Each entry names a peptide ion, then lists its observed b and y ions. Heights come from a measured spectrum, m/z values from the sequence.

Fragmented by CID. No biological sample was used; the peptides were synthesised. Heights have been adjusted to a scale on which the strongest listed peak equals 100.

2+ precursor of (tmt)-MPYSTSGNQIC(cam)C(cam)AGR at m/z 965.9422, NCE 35
#1 1570.67 / 100 <y14>
#2 361.21 / 33 <b1>
#3 1035.45 / 33 <y9>
#4 1122.48 / 22 <y10>
#5 1310.56 / 19 <y12>
#6 623.24 / 15 <y5>
#7 785.84 / 15 <y14++>
#8 809.41 / 15 <b5>
#9 1223.53 / 15 <y11>
#10 736.32 / 11 <y6>
#11 864.38 / 11 <y7>
#12 1308.65 / 11 <b10>
#13 621.33 / 7 <b3>
#14 737.31 / 7 <y13++>
#15 896.44 / 7 <b6>
#16 1195.56 / 7 <b9>
#17 463.21 / 4 <y4>
#18 708.36 / 4 <b4>
#19 1067.50 / 4 <b8>
#20 1756.77 / 4 <b14>

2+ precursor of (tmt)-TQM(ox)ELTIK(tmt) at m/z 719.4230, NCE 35
#1 376.28 / 100 <y1>
#2 489.36 / 33 <y2>
#3 590.41 / 33 <y3>
#4 703.49 / 33 <y4>

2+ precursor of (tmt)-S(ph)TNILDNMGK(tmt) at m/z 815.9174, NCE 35
#1 678.38 / 100 <y4>
#2 953.45 / 48 <b6>
#3 906.49 / 31 <y6>
#4 793.41 / 30 <y5>
#5 612.26 / 23 <b3>
#6 498.22 / 19 <b2>
#7 725.34 / 16 <b4>
#8 376.28 / 15 <y1>
#9 1234.67 / 15 <y9>
#10 838.43 / 12 <b5>
#11 1133.62 / 10 <y8>
#12 433.30 / 9 <y2>
#13 564.34 / 8 <y3>
#14 1019.58 / 7 <y7>
#15 397.17 / 6 <b1>
#16 1255.56 / 6 <b9>
#17 1198.54 / 5 <b8>
#18 1067.50 / 3 <b7>
#19 567.31 / 2 <y8++>
#20 617.84 / 2 <y9++>
#21 510.29 / 1 <y7++>

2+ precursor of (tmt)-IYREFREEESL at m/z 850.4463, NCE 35
#1 741.38 / 100 <b9++>
#2 676.86 / 65 <b8++>
#3 784.90 / 51 <b10++>
#4 909.43 / 46 <y7>
#5 791.46 / 37 <b4>
#6 612.34 / 34 <b7++>
#7 547.82 / 31 <b6++>
#8 662.42 / 16 <b3>
#9 762.36 / 10 <y6>
#10 1038.47 / 9 <y8>
#11 343.25 / 7 <b1>
#12 679.32 / 6 <y10++>
#13 506.32 / 5 <b2>
#14 938.53 / 5 <b5>
#15 1357.64 / 4 <y10>
#16 606.26 / 2 <y5>
#17 1094.63 / 2 <b6>
#18 1194.57 / 2 <y9>

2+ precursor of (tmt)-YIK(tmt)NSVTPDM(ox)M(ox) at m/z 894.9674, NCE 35
#1 863.58 / 100 <b3>
#2 738.93 / 38 <b9++>
#3 1264.77 / 19 <b7>
#4 632.89 / 11 <b7++>
#5 1163.72 / 8 <b6>
#6 525.17 / 7 <y4>
#7 812.32 / 4 <y7>
#8 582.36 / 3 <b6++>
#9 626.22 / 3 <y5>
#10 977.62 / 2 <b4>
#11 1064.65 / 2 <b5>
#12 393.23 / 1 <b1>
#13 532.83 / 1 <b5++>
#14 1476.85 / 1 <b9>

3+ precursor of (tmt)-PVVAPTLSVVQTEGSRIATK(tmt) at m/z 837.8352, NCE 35
#1 958.55 / 100 <y16++>
#2 994.61 / 82 <b8>
#3 1043.61 / 46 <y18++>
#4 596.40 / 43 <b4>
#5 525.36 / 32 <b3>
#6 426.29 / 27 <b2>
#7 794.50 / 24 <b6>
#8 376.28 / 22 <y1>
#9 904.58 / 22 <y6>
#10 1018.09 / 22 <b18++>
#11 817.55 / 21 <y5>
#12 961.60 / 20 <y7>
#13 802.96 / 14 <y13++>
#14 1093.68 / 14 <b9>
#15 481.30 / 13 <y7++>
#16 709.91 / 13 <y11++>
#17 859.50 / 13 <y14++>
#18 661.44 / 11 <y4>
#19 1093.14 / 11 <y19++>
#20 477.32 / 10 <y2>
#21 759.45 / 9 <y12++>
#22 1191.69 / 9 <y9>
#23 1192.75 / 9 <b10>
#24 548.36 / 8 <y3>
#25 926.03 / 8 <b16++>
#26 1068.61 / 8 <b19++>
#27 907.58 / 7 <b7>
#28 982.57 / 7 <b17++>
#29 1090.64 / 7 <y8>
#30 693.45 / 5 <b5>
#31 910.03 / 5 <y15++>
#32 1319.75 / 5 <y10>
#33 1517.88 / 5 <y12>
#34 1916.10 / 5 <y16>
#35 1320.81 / 4 <b11>
#36 1418.82 / 4 <y11>
#37 1604.92 / 4 <y13>
#38 545.82 / 3 <y8++>
#39 1550.90 / 3 <b13>
#40 452.79 / 2 <y6++>
#41 327.22 / 1 <b1>
#42 331.23 / 1 <y4++>
#43 409.28 / 1 <y5++>
#44 1421.86 / 1 <b12>
#45 1987.14 / 1 <y17>